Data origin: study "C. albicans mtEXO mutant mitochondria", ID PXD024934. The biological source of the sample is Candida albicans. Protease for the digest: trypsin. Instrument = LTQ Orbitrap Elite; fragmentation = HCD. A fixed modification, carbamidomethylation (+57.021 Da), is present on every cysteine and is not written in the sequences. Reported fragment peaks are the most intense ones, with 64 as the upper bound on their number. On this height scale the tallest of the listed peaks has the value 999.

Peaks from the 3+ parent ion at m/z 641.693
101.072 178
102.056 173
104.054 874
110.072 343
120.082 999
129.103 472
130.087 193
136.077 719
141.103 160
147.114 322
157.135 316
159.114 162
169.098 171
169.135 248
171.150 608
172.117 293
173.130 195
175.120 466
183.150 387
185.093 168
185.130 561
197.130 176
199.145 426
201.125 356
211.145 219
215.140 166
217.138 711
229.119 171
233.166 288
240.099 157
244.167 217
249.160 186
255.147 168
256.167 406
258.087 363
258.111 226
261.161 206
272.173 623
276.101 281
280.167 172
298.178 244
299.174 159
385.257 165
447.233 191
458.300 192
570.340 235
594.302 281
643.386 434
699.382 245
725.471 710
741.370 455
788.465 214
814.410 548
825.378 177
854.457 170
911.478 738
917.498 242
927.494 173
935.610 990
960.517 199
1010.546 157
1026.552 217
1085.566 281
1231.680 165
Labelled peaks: 175.12 y1 +R | 272.17 y2 +P | 385.26 y3 +I | 570.34 y5 +NA | 699.38 y6 +E | 814.41 y7 +D | 927.49 y8 +I | 1085.57 y10 +GT | 199.15 b2 +VV | 255.15 y2-NH3 | 854.46 y16-NH3²⁺ | 171.15 a2 | 280.17 internal-VTP-H2O | 298.18 internal-VTP | 299.17 internal-IQG | 101.07 Q immonium | 102.06 E immonium
ID: VVTPSLIQGTIDENAIPR (secure)
PTMs: none | Calculated monoisotopic mass: 1922.0473 Da | Explained intensity: 24% | Cleavages seen: 9 of 17 | Taxon: Candida albicans | Neutral mass: 1922.057 Da | Order not fixed by the main ion series: T3-Q8, G9-T10, N14-A15